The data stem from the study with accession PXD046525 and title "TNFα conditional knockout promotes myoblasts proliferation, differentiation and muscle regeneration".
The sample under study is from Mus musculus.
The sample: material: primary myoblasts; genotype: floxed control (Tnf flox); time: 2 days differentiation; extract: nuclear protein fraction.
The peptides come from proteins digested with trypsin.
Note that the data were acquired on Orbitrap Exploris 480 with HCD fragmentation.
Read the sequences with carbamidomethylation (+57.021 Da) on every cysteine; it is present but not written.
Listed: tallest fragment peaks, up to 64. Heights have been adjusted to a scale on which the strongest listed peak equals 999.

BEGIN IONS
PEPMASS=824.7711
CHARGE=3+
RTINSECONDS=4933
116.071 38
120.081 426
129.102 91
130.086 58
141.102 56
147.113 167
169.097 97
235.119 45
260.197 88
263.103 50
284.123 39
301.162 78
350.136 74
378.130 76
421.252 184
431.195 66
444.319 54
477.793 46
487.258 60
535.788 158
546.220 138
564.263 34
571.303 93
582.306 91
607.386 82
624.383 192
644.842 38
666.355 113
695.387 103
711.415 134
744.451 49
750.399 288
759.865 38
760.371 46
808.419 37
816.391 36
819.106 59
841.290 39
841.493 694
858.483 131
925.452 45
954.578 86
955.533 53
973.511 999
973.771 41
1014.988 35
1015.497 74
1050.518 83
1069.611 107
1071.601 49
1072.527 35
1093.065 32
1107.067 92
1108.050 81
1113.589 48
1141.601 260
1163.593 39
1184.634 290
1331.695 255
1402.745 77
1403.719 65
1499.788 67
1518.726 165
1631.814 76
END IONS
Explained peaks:
147.113 y1 +K
260.197 y2 +L
444.319 y4 +AL
607.386 y5 +Y
744.451 y6 +H
841.493 y7 +P
421.252 y7++
954.578 y8 +L
477.793 y8++
1069.611 y9 +D
1184.634 y10 +D
1331.695 y11 +F
666.355 y11++
1402.745 y12 +A
1499.788 y13 +P
750.399 y13++
301.162 b3 +GSR
624.383 b6 +PLL
711.415 b7 +S
858.483 b8 +F
973.511 b9 +D
487.258 b9++
535.788 b10++ +P
1141.601 b11 +A
571.303 b11++
644.842 b12++ +F
1518.726 b14 +DD
759.865 b14++
1631.814 b15 +L
1014.988 b18++ +PHY
1050.518 b19++ +A
1107.067 b20++ +L
1163.593 b21++ +L
129.102 y1-H2O
130.086 y1-NH3
819.106 precursor-NH3+++
141.102 int PA-CO
169.097 int PA
235.119 int PH
263.103 int FD
284.123 int DPA
350.136 int SFD
378.130 int FDD
431.195 int FDPA
546.220 int PAFDD
582.306 int PHYAL
695.387 int PHYALL
120.081 imm F
760.371 b14++ 13C
1015.497 b18++ 13C
Candidate sequences:
* GSRPLLSFDPAFDDLPHYALLK, 99%
Calculated mass: 2471.2849 Da
Error: +2.7 ppm
Intensity explained: 92%
Bond coverage: 17 of 21
Source protein: Ribosome biogenesis protein BRX1 homolog (Brix1, Q9DCA5)
Location: 161-182
Measured neutral mass: 2471.291 Da